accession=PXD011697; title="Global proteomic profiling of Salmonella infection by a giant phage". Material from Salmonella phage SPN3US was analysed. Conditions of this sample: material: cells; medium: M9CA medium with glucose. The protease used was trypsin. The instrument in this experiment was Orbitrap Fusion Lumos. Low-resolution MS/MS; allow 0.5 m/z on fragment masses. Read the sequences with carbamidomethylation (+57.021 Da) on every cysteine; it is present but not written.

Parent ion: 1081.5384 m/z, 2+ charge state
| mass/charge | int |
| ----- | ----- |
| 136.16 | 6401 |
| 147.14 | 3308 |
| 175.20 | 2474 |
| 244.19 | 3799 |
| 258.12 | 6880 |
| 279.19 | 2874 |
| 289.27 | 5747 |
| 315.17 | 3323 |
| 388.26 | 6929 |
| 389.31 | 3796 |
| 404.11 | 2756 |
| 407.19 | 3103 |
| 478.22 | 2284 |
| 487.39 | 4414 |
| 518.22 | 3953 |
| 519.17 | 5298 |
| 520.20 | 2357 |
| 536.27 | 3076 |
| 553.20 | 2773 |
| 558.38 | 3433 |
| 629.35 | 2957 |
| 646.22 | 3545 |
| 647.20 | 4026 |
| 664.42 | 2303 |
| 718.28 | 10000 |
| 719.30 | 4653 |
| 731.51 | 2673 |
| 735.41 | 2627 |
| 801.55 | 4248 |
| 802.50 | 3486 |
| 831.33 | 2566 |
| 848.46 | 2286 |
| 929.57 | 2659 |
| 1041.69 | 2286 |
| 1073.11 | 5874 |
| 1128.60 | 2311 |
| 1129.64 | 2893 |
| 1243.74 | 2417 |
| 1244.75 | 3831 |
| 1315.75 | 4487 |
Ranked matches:
1) QEYDQALADAQQATAAVVAAK (confidence 99%)
Modifications: none
Molecular formula: C92H148N26O34
Calculated mass: 2161.0651 Da
Order not fixed by the main ion series: Q1-E2, Y3-D4, A10-Q11, A13-T14
Fragment assignments:
- b6-NH3, 718.28
- y4, 388.26
- b2, 258.12
- immonium Y, 136.16
- y3, 289.27
- b4-NH3, 519.17
- b6-NH3 M+1, 719.30
- y5, 487.39
- y9, 801.55
- b5-NH3, 647.20
- b4-H2O, 518.22
- b5-H2O, 646.22
- y6, 558.38
- y1, 147.14
- b4, 536.27
- y7, 629.35
- b3-NH3, 404.11
- y10, 929.57
- b6, 735.41
- b7-NH3, 831.33
- y13, 1243.74
- b4-NH3 M+1, 520.20
- y12, 1128.60
- b5, 664.42
- b7, 848.46